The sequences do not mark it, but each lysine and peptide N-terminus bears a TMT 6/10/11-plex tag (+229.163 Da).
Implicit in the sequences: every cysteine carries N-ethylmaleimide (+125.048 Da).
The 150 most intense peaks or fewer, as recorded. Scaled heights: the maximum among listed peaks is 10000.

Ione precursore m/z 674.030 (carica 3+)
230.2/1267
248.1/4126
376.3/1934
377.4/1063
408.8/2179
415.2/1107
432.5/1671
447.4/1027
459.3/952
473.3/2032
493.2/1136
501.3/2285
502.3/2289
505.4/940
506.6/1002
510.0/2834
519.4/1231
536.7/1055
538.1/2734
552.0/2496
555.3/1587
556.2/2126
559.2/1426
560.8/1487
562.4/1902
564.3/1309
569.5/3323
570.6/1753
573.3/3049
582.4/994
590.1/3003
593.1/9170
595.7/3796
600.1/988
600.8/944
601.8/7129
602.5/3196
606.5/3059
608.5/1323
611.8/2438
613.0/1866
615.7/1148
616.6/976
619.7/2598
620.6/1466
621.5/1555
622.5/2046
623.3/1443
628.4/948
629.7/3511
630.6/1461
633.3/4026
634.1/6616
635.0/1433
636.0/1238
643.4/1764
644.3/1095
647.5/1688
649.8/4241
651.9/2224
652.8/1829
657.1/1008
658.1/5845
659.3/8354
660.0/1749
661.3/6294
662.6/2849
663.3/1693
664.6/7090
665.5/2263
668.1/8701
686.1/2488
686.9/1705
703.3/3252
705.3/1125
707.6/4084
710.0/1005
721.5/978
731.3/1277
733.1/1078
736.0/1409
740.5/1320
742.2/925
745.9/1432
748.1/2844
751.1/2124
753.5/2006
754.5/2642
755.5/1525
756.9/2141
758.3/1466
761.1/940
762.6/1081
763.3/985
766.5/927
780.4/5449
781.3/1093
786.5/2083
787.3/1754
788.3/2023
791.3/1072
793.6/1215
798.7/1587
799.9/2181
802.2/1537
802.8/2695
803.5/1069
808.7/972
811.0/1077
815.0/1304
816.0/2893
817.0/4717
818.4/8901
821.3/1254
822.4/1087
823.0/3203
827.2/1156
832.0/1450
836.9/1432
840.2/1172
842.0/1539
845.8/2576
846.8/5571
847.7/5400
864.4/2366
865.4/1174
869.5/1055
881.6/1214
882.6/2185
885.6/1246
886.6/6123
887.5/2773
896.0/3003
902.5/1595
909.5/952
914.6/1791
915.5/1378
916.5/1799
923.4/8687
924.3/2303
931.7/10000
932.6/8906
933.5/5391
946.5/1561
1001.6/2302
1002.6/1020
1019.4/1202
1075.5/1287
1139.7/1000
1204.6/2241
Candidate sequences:
1. TQMLDQEELLASTRR (99%)
PTMs: only the fixed ones | Monoisotopic mass: 2019.0622 Da | Bond coverage: 7 of 14 | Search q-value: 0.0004 | Protein: Kinesin-1 heavy chain (Kif5b, Q61768) | Location: 451-465 | Species: Mus musculus | Order not fixed by the main ion series: T1-Q2, M3-D5, L9-A11, S12-R14
Peak annotations:
* 519.4 = y4
* 408.8 = y7²⁺
* 473.3 = y8²⁺
* 601.8 = y10²⁺
* 459.3 = b2
* 818.4 = b5
* 946.5 = b6
* 1075.5 = b7
* 1204.6 = b8
* 923.4 = b14²⁺
* 590.1 = y5 or b3
* 659.3 = y11²⁺ or b9²⁺
* 703.3 = y6 or b4
* 668.1 = precursor-H2O³⁺

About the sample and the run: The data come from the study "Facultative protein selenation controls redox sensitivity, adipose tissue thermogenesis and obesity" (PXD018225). Species of origin: Mus musculus. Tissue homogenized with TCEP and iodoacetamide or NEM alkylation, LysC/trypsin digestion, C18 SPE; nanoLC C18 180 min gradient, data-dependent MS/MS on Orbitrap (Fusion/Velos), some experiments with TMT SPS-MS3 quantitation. Enzyme used for proteolysis: trypsin. Mass spectrometer LTQ Orbitrap Velos, fragmentation CID. The fragment scans are low resolution (about ±0.5 m/z).